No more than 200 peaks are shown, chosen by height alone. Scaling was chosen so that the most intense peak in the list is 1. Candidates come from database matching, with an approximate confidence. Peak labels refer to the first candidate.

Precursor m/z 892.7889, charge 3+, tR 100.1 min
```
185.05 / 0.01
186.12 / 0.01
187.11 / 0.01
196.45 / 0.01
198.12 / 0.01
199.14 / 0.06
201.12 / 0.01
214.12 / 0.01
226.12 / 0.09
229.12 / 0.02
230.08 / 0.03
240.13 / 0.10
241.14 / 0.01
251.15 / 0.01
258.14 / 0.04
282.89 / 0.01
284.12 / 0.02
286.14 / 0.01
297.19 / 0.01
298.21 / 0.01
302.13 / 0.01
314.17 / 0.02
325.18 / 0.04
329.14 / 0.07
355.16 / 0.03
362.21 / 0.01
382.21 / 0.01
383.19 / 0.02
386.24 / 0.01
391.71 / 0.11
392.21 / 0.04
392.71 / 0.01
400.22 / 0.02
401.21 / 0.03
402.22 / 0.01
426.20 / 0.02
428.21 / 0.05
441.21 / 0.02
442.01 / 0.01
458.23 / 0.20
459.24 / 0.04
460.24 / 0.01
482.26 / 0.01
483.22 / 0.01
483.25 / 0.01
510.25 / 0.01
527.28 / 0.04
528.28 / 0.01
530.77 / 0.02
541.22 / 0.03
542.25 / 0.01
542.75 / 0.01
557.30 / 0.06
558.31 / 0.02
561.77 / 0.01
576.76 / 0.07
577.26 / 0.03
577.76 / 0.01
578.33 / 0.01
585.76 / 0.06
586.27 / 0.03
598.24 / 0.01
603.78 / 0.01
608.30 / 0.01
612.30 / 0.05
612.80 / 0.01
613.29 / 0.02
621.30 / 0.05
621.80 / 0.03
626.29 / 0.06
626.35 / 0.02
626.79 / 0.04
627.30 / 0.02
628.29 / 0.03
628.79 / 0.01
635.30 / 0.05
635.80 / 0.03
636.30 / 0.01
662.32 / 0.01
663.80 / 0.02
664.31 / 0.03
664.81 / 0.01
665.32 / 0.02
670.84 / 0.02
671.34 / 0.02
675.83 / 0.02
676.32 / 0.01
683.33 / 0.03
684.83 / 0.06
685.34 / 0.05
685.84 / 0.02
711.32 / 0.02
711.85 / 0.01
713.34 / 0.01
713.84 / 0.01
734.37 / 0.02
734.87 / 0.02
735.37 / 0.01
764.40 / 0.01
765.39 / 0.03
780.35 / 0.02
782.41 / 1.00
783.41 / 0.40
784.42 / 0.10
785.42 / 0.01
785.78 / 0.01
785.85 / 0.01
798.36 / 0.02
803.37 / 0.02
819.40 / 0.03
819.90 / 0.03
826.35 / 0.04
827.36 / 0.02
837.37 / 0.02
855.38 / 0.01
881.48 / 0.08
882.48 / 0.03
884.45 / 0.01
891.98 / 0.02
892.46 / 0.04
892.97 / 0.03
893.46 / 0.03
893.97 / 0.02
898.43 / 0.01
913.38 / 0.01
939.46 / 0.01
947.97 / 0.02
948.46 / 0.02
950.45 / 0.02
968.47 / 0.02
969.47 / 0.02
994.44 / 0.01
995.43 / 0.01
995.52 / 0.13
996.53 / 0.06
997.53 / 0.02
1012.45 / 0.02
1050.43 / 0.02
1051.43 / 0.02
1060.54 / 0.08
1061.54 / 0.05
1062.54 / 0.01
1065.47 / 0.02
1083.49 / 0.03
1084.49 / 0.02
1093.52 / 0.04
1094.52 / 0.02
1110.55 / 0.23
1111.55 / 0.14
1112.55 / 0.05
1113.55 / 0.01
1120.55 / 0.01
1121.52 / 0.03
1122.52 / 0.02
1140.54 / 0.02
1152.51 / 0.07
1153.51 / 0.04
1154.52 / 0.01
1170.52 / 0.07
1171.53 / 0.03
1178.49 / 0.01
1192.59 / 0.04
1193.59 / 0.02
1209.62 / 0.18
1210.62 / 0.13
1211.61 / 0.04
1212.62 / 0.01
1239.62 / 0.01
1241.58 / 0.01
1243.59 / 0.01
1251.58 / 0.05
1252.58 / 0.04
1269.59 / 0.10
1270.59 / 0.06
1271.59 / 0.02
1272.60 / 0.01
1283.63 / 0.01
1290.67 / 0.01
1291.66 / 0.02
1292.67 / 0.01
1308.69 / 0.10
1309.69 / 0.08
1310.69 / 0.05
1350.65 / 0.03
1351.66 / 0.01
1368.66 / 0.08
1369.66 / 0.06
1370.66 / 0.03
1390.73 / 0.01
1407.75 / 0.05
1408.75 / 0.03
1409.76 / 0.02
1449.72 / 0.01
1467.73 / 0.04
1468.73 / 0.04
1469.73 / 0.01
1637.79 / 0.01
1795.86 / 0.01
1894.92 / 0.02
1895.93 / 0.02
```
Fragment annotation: int. NV-CO (186.12), int. SV (187.11), int. PQ-CO (198.12), int. VV (199.14), int. ID-CO (201.12), int. NV (214.12), int. PQ (226.12), int. ID (229.12), int. DN (230.08), b2-H2O+ (240.13), b2-H2O+ iso1 (241.14), b2+ (258.14), int. GPE (284.12), int. DGI (286.14), int. VVV (298.21), int. DSV (302.13), int. VVD (314.17), int. VPQ (325.18), int. QEA (329.14), int. PQE (355.16), int. PQVG (382.21), y7-NH3++ (383.19), y7++ (391.71), y7++ iso1 (392.21), y7++ iso2 (392.71), y3+ (401.21), y3+ iso1 (402.22), int. PQEA (426.20), int. VVDN (428.21), y4-NH3+ (441.21), y4+ (458.23), y4+ iso1 (459.24), y4+ iso2 (460.24), b4+ (483.25), int. PQEAD (541.22), b10++ (542.25), b10++ iso1 (542.75), y5+ (557.30), y5+ iso1 (558.31), b11-H2O++ (576.76), b11-H2O++ iso1 (577.26), b11-H2O++ iso2 (577.76), b11++ (585.76), b11++ iso1 (586.27), int. PQEADG (598.24), int. PQVGPE (608.30), b5+ (612.30), b12-H2O++ (626.29), b12-H2O++ iso1 (626.79), b12-H2O++ iso2 (627.30), b12++ (635.30), b12++ iso1 (635.80), b12++ iso2 (636.30), b6-H2O+ (665.32), b13-H2O++ (675.83), b13-H2O++ iso1 (676.32), b6+ (683.33), b13++ (684.83), b14++ (734.37), b14++ iso1 (734.87), b14++ iso2 (735.37), y7-H2O+ (764.40), y7-NH3+ (765.39), b7-H2O+ (780.35), y7+ (782.41), y7+ iso1 (783.41), y7+ iso2 (784.42), y7+ iso3 (785.42), b7+ (798.36), b8-H2O+ (837.37), b8+ (855.38), y8+ (881.48), y8+ iso1 (882.48), b17++ (898.43), b18-NH3++ (939.46), b18++ (947.97), b18++ iso1 (948.46), b9-H2O+ (950.45), b9+ (968.47), b9+ iso1 (969.47), y9+ (995.52), y9+ iso1 (996.53), y9+ iso2 (997.53), b10-H2O+ (1065.47), b10+ (1083.49), b10+ iso1 (1084.49), y10-NH3+ (1093.52), y10-NH3+ iso1 (1094.52), y10+ (1110.55), y10+ iso1 (1111.55), y10+ iso2 (1112.55), y10+ iso3 (1113.55), b11-H2O+ (1152.51), b11-H2O+ iso1 (1153.51), b11-H2O+ iso2 (1154.52), b11+ (1170.52), b11+ iso1 (1171.53), y11-NH3+ (1192.59), y11-NH3+ iso1 (1193.59), y11+ (1209.62), y11+ iso1 (1210.62), y11+ iso2 (1211.61), y11+ iso3 (1212.62), b12-H2O+ (1251.58), b12-H2O+ iso1 (1252.58), b12+ (1269.59), b12+ iso1 (1270.59), b12+ iso2 (1271.59), b12+ iso3 (1272.60), y12-H2O+ (1290.67), y12-NH3+ (1291.66), y12-NH3+ iso1 (1292.67), y12+ (1308.69), y12+ iso1 (1309.69), y12+ iso2 (1310.69), b13-H2O+ (1350.65), b13-H2O+ iso1 (1351.66), b13+ (1368.66), b13+ iso1 (1369.66), b13+ iso2 (1370.66), y13-NH3+ (1390.73), y13+ (1407.75), y13+ iso1 (1408.75), y13+ iso2 (1409.76), b14-H2O+ (1449.72), b14+ (1467.73), b14+ iso1 (1468.73), b14+ iso2 (1469.73), b17+ (1795.86), b18+ (1894.92), b18+ iso1 (1895.93)
Candidate peptides:
#1 EKPQEADGIDSVVVVDNVPQVGPER	99%
Modified residues: none; Precursor error: +1.7 ppm; Cleavages seen: 19 of 24; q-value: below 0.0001; Source protein: Eukaryotic translation initiation factor 3 subunit B (EIF3B, A0A671UUP7); Residues: 56-80; Species: Sparus aurata; Precursor neutral mass: 2675.345 Da

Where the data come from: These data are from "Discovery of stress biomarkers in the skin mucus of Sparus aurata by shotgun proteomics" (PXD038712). The sample derives from Sparus aurata. The sample: material: skin mucus; treatment: repeated net-handling. Proteins were proteolysed with trypsin. What were the spectra measured on? Q Exactive.